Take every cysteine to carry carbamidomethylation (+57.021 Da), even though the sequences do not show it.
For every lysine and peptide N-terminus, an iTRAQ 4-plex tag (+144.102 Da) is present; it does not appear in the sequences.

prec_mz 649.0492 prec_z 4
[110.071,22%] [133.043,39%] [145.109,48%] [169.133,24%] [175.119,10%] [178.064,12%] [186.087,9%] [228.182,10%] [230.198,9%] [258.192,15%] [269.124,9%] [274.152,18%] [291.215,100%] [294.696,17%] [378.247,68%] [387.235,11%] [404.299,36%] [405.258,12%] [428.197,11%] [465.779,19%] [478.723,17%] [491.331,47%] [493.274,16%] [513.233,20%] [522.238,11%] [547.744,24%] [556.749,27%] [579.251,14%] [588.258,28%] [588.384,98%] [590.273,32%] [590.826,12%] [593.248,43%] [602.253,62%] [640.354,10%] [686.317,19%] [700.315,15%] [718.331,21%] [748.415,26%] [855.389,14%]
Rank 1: IGCDQHTSCPVGQTCCPSLK
Probability: 99%
Modifications: only the fixed ones
Calculated mass: 2592.1797 Da
Matched intensity: 68%
Backbone bonds with an ion: 13 of 19
From protein: Progranulin (Grn, P28798)
Taxon: Mus musculus
Specificity: one end was not made by the enzyme
Stretches of unproven order: G2-D4, P10-V11, G12-C15
Fragment assignments:
| m/z | ion |
|---|---|
| 291.22 | y(1) |
| 404.30 | y(2) |
| 491.33 | y(3) |
| 588.38 | y(4) |
| 294.70 | y(4)++ |
| 748.42 | y(5) |
| 258.19 | b(1) |
| 590.27 | b(4) |
| 718.33 | b(5) |
| 855.39 | b(6) |
| 428.20 | b(6)++ |
| 478.72 | b(7)++ |
| 522.24 | b(8)++ |
| 602.25 | b(9)++ |
| 700.32 | b(11)++ |
| 513.23 | b(8)-H2O++ |
| 593.25 | b(9)-H2O++ |
| 230.20 | a(1) |
| 186.09 | internal-GQ |
| 110.07 | imm. H |
| 133.04 | imm. C(cam) |
| 145.11 | whole tag |

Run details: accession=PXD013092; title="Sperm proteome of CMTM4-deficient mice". The sample was obtained from Mus musculus. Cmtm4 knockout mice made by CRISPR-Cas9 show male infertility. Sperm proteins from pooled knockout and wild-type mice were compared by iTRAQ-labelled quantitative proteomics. Experimental condition: material: sperm; itraq mix: Cmtm4 knockout and wild type. Digested with trypsin. The instrument in this experiment was Q Exactive.